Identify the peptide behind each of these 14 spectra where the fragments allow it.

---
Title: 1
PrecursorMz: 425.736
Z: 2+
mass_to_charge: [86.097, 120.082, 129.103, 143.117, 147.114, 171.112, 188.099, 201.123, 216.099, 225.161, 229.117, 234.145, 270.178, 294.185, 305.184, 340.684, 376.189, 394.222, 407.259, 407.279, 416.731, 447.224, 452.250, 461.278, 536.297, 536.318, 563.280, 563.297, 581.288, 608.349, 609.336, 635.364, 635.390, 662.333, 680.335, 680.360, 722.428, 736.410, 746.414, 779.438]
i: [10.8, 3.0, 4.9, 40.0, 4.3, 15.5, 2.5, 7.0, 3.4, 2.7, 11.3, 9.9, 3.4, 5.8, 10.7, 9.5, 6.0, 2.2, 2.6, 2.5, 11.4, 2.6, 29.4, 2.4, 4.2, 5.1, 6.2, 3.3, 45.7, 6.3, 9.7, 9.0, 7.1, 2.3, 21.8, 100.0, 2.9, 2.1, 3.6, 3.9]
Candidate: NTVEIFK (good) / GIVEFASK (speculative)
The evidence is split between these peptides.
Share of listed intensity explained: 14% | Bond coverage: 6 of 6
Fragment ions, taking the likeliest candidate:
- y1, 147.114
- y2, 294.185
- y3, 407.259
- y4, 536.318
- y5, 635.364
- y6, 736.410
- b2, 216.099
- y1-H2O, 129.103
- precursor-H2O(2+), 416.731
- immonium L/I, 86.097
- immonium F, 120.082

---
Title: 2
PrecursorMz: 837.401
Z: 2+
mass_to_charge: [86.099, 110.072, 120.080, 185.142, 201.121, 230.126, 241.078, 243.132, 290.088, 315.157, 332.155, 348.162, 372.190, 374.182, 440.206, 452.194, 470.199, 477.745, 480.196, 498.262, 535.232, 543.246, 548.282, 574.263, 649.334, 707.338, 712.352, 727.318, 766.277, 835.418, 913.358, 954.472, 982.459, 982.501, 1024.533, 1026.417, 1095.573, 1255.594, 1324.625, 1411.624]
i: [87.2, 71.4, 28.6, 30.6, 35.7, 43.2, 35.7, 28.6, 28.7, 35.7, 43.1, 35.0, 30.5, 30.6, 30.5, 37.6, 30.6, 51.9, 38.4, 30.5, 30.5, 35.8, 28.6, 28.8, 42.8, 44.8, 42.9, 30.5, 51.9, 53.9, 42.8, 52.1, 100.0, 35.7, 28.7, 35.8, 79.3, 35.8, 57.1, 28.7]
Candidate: AALQEGHQFLC[Carbamidomethyl]SIEA (good)
Share of listed intensity explained: 35% | Bond coverage: 5 of 14
Fragment ions:
- b7, 707.338
- b8, 835.418
- b9, 982.459
- b10, 1095.573
- b10(2+), 548.282
- b11, 1255.594
- b12-H2O, 1324.625
- immonium L/I, 86.099
- immonium H, 110.072
- immonium F, 120.080

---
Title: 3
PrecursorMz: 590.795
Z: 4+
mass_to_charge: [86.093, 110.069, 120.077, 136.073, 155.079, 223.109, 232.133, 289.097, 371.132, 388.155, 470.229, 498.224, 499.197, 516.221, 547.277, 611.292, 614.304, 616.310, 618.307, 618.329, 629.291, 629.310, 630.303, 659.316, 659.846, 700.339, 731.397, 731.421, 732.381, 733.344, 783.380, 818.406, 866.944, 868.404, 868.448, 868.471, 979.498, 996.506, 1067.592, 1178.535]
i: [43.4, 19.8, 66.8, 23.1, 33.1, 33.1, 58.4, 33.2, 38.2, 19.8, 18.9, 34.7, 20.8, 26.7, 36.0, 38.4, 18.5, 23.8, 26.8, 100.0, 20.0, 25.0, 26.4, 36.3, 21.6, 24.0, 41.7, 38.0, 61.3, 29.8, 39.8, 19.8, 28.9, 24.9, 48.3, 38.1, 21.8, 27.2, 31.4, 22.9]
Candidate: QVC[Carbamidomethyl]QLPGLFSYAQHIASIDGR (good)
Share of listed intensity explained: 37% | Bond coverage: 8 of 20
Fragment ions:
- y5, 547.277
- y6, 618.329
- y7, 731.397
- y8, 868.471
- y9, 996.506
- b4, 516.221
- b5, 629.310
- b7, 783.380
- y9-NH3, 979.498
- b3-NH3, 371.132
- b4-NH3, 499.197
- b5-H2O, 611.292
- immonium H, 110.069
- immonium Y, 136.073

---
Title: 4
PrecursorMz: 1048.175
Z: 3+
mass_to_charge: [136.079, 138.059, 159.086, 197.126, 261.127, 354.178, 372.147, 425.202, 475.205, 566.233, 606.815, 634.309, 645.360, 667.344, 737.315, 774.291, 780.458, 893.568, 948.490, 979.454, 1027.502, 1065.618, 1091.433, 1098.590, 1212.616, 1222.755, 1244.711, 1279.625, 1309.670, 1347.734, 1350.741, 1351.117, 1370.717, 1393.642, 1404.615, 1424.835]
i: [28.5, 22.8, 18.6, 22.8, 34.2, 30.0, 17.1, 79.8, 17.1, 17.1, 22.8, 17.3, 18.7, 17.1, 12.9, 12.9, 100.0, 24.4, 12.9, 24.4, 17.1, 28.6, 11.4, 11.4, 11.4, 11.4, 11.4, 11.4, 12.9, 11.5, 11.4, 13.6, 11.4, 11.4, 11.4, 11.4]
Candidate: [Gln->pyro-Glu]-QIEALEC[Carbamidomethyl]AYDNLC[Carbamidomethyl]QTEGVTALPYFLIK (tentative)
Fragment ions:
- y6, 780.458
- y9, 1065.618
- y12, 1350.741
- b4, 425.202
- a2, 197.126

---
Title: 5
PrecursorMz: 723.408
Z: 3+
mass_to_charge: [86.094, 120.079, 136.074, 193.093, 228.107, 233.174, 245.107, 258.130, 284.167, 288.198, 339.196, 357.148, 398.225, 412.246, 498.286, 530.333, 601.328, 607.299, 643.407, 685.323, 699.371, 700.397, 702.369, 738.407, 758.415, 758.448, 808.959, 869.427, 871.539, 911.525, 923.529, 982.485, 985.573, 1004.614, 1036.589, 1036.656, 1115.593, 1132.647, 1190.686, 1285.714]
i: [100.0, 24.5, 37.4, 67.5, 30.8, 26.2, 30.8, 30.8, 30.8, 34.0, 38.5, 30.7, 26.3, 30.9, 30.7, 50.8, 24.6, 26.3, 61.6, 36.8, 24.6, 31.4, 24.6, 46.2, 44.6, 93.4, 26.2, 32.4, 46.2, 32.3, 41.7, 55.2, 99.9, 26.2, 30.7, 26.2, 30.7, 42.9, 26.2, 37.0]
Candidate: GKIPPESTLIFNIDLLEIR (good)
Share of listed intensity explained: 41% | Bond coverage: 8 of 18
Fragment ions:
- y2, 288.198
- y4, 530.333
- y5, 643.407
- y6, 758.448
- y7, 871.539
- y8, 985.573
- y9, 1132.647
- b9, 923.529
- b10, 1036.589
- y9-NH3, 1115.593
- immonium L/I, 86.094
- immonium F, 120.079

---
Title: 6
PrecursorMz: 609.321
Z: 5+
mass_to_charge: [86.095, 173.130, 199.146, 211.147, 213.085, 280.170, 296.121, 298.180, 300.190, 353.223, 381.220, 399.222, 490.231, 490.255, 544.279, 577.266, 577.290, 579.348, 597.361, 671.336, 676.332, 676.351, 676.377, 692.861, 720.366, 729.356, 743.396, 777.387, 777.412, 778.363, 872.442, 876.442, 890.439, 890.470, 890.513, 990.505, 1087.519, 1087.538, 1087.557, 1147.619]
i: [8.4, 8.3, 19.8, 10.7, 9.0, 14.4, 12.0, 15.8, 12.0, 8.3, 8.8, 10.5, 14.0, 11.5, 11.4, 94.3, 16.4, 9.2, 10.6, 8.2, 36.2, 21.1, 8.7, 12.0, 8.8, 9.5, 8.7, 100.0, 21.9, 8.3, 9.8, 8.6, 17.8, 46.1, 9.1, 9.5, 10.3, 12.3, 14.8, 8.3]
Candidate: VVTPLSPPTNLHLEANPDTGVLTVSWER (good)
Share of listed intensity explained: 58% | Bond coverage: 9 of 27
Fragment ions:
- y3, 490.231
- y4, 577.266
- y5, 676.332
- y6, 777.387
- y7, 890.470
- y10, 1147.619
- b2, 199.146
- b3, 300.190
- b6, 597.361
- y12-H2O(2+), 671.336
- b6-H2O, 579.348
- b13-H2O(2+), 676.377
- b19-NH3(2+), 990.505
- int(PD), 213.085
- int(TPLS), 399.222
- immonium L/I, 86.095

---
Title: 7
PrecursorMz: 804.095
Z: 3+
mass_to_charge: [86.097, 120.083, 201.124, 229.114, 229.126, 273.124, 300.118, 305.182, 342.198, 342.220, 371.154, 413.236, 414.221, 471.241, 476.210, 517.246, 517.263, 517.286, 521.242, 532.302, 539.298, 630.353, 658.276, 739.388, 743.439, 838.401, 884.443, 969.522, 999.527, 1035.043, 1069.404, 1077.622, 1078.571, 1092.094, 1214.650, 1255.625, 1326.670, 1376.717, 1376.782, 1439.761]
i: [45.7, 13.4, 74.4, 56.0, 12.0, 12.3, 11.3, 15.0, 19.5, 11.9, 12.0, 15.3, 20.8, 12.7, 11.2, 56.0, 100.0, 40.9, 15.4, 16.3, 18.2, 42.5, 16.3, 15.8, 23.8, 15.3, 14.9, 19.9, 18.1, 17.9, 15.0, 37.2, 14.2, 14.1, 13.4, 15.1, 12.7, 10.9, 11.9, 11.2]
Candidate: DILATNGVIHYIDELLIPDSAK (good)
Share of listed intensity explained: 51% | Bond coverage: 8 of 21
Fragment ions:
- y3, 305.182
- y5, 517.263
- y6, 630.353
- y7, 743.439
- y12, 1376.717
- y18(2+), 999.527
- y19(2+), 1035.043
- b2, 229.114
- b3, 342.198
- b4, 413.236
- a2, 201.124
- int(PDS), 300.118
- int(PDSA), 371.154
- int(IDEL), 471.241
- immonium L/I, 86.097

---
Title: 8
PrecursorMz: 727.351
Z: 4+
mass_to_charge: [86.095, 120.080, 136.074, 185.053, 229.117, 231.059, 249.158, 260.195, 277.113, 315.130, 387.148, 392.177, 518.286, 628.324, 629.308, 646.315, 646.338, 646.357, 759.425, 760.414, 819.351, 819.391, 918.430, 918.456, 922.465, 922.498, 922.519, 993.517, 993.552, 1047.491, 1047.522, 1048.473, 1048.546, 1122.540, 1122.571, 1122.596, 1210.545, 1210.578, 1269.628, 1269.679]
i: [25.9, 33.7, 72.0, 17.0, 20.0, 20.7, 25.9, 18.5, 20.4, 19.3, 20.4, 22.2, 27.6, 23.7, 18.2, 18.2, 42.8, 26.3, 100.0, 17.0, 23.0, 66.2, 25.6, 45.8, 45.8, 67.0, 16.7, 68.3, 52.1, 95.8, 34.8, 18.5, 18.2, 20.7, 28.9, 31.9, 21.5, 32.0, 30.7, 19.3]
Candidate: DDSYKPIVEYIDAQFEAYLQEELK (firm)
Share of listed intensity explained: 66% | Bond coverage: 13 of 23
Fragment ions:
- y2, 260.195
- y4, 518.286
- y5, 646.338
- y6, 759.425
- y7, 922.498
- y8, 993.517
- y9, 1122.571
- y10, 1269.628
- b2, 231.059
- b7, 819.391
- b8, 918.456
- b9, 1047.491
- b10, 1210.578
- y5-H2O, 628.324
- y5-NH3, 629.308
- b19-NH3(2+), 1122.540
- int(VE), 229.117
- int(DAQ), 315.130
- int(QEE), 387.148
- immonium L/I, 86.095
- immonium F, 120.080
- immonium Y, 136.074

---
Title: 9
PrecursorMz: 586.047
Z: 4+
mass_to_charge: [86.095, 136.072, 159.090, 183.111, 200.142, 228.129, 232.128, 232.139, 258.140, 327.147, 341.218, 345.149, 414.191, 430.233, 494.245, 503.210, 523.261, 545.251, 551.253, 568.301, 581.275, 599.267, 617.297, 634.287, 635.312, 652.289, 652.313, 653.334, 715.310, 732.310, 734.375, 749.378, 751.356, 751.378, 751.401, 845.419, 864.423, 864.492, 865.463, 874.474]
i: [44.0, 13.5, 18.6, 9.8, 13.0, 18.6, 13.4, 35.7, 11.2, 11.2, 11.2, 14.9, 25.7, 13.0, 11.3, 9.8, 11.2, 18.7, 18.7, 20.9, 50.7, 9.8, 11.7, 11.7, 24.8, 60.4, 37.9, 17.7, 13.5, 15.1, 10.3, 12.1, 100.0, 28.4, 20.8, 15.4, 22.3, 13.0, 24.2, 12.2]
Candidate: LNWATYLASTENIIVASFDGR (good)
Share of listed intensity explained: 35% | Bond coverage: 6 of 20
Fragment ions:
- y2, 232.139
- y4, 494.245
- y5, 581.275
- y6, 652.313
- y7, 751.378
- b6, 749.378
- y6-H2O, 634.287
- b5-H2O, 568.301
- b7-NH3, 845.419
- a2, 200.142
- immonium L/I, 86.095
- immonium W, 159.090

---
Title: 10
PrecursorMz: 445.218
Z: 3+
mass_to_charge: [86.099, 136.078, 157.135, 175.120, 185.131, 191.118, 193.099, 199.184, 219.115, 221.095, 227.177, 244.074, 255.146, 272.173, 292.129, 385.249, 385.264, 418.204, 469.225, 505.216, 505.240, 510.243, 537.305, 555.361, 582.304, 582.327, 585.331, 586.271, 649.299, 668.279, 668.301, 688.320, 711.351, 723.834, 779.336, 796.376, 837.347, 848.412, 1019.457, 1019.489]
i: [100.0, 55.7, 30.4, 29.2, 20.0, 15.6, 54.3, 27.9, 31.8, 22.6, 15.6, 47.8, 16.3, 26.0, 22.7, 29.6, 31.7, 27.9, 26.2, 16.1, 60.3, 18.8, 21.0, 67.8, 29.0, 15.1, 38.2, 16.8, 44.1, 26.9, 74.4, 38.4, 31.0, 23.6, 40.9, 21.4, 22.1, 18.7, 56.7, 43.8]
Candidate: GYAFVQYSNER (good)
Share of listed intensity explained: 32% | Bond coverage: 6 of 10
Fragment ions:
- y1, 175.120
- y3, 418.204
- y4, 505.240
- y5, 668.301
- b2, 221.095
- b3, 292.129
- y6-NH3, 779.336
- b6-NH3, 649.299
- a2, 193.099
- immonium Y, 136.078

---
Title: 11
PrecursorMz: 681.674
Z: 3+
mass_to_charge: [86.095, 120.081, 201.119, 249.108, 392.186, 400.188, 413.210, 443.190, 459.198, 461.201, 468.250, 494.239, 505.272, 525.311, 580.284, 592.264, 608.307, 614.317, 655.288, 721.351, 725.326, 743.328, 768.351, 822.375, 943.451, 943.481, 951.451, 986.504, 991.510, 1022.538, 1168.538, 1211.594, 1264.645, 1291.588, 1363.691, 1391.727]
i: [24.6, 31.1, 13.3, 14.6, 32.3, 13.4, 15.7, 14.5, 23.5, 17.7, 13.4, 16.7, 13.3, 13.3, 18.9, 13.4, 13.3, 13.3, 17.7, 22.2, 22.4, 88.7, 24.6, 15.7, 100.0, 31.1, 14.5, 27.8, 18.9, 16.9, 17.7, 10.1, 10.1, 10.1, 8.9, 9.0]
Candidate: YLDLFTSFISLYNTSMK (good)
Share of listed intensity explained: 19% | Bond coverage: 4 of 16
Fragment ions:
- y5, 580.284
- y8, 943.481
- b3, 392.186
- b4, 505.272
- immonium L/I, 86.095
- immonium F, 120.081

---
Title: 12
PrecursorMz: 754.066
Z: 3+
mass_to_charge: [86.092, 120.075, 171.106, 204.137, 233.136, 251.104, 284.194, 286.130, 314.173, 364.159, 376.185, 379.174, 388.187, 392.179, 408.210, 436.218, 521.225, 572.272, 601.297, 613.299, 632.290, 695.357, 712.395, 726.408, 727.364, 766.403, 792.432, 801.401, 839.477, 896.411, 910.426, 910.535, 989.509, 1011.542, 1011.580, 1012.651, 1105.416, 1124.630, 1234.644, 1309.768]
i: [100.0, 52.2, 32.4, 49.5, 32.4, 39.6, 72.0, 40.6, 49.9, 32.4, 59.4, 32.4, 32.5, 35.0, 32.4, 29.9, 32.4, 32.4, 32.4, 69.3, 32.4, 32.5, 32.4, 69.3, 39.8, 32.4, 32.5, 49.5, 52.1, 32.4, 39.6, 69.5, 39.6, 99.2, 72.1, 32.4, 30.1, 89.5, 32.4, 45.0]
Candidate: GLLFDIYEGQITAILGHSGAGK (good)
Share of listed intensity explained: 31% | Bond coverage: 7 of 21
Fragment ions:
- y2, 204.137
- y7, 613.299
- y9, 839.477
- y11, 1011.542
- y12, 1124.630
- y16(2+), 801.401
- b3, 284.194
- int(LFD), 376.185
- int(DIY), 392.179

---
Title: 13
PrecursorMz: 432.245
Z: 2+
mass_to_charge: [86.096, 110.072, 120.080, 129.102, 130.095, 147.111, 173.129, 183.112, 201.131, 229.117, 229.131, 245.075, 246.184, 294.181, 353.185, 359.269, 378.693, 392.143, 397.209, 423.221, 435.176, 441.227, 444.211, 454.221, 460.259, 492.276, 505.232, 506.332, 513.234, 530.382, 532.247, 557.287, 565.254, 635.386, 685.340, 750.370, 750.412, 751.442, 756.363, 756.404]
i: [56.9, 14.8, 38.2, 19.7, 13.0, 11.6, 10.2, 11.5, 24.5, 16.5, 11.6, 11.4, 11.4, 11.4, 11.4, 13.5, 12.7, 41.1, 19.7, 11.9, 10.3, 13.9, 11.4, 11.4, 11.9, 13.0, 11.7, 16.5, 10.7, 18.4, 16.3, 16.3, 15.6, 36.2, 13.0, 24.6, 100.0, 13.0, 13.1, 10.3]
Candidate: LDEFLVK (good) / IDEFIVK (speculative)
The sequence fits with Ile and with Leu.
Share of listed intensity explained: 44% | Bond coverage: 6 of 6
Fragment ions, taking the likeliest candidate:
- y1, 147.111
- y2, 246.184
- y3, 359.269
- y4, 506.332
- y5, 635.386
- y6, 750.412
- b2, 229.117
- b4, 505.232
- y1-H2O, 129.102
- immonium L/I, 86.096
- immonium F, 120.080

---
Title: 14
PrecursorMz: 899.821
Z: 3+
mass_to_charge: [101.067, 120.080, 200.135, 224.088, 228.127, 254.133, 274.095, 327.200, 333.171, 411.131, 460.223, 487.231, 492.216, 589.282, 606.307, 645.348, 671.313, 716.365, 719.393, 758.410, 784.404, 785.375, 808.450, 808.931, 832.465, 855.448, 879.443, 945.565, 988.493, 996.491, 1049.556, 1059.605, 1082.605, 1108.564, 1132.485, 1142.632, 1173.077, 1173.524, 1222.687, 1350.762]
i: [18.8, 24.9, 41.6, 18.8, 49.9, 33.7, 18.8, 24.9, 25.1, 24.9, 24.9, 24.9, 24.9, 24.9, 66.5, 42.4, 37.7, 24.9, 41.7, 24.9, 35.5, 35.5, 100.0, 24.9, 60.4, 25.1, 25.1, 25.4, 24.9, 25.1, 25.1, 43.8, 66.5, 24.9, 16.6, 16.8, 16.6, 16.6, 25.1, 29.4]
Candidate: NIVFGINPGVAPPAGAYNLLLC[Carbamidomethyl]LASR (good)
Share of listed intensity explained: 46% | Bond coverage: 9 of 25
Fragment ions:
- y5, 606.307
- y6, 719.393
- y7, 832.465
- y8, 945.565
- y9, 1059.605
- y10, 1222.687
- y15(2+), 808.450
- b3, 327.200
- b7, 758.410
- b11, 1082.605
- y5-NH3, 589.282
- a2, 200.135
- int(PAGAY), 460.223
- immonium F, 120.080

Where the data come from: Taxonomy: Homo sapiens. Tryptic digest of 4 µg cell lysate injected directly on a 2 m, 100 µm i.d. monolithic silica C18 capillary column; 8 h gradient at 500 nL/min; TripleTOF 5600; UniProt search, 1% FDR. Protease: trypsin. Instrument | TripleTOF 5600.